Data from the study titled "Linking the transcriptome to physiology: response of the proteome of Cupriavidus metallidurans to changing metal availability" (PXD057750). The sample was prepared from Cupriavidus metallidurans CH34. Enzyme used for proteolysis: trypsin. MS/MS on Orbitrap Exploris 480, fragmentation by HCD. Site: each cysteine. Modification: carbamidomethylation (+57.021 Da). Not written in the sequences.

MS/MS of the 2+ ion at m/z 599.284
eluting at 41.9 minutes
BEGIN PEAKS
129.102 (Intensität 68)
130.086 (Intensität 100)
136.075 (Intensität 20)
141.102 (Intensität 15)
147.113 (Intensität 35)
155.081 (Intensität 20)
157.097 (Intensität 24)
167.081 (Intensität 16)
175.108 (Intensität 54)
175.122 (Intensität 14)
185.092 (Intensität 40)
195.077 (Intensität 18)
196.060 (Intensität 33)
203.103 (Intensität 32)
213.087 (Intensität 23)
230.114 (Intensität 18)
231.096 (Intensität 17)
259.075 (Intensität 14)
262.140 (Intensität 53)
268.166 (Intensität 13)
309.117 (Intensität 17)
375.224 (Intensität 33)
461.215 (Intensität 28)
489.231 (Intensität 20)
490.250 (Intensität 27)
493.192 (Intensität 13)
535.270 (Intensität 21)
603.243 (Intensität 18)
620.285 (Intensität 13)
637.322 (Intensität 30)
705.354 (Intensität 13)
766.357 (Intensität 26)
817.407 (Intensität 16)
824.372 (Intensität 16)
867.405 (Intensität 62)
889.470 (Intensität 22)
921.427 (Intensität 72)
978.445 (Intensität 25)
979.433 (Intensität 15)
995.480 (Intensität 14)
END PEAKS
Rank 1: TTQTEFDIDK, firm
Modifications: none
Chemical formula: C51H80N12O21
Calculated mass: 1196.5561 Da
Matched intensity: 62%
Bond coverage: 8 of 9
Observed mass: 1196.553 Da
Order not fixed by the main ion series: none
Interpreted peaks:
  130.086 y1-NH3
  129.102 y1-H2O
  867.405 y7
  175.108 a2
  262.140 y2
  185.092 b2-H2O
  147.113 y1
  375.224 y3
  203.103 b2
  637.322 y5
  490.250 y4
  766.357 y6
  978.445 y8-NH3
  213.087 int. TE-H2O
  489.231 y8-H2O++
  230.114 int. TQ
  231.096 int. TE
  995.480 y8
  620.285 y5-NH3
  493.192 int. TEFD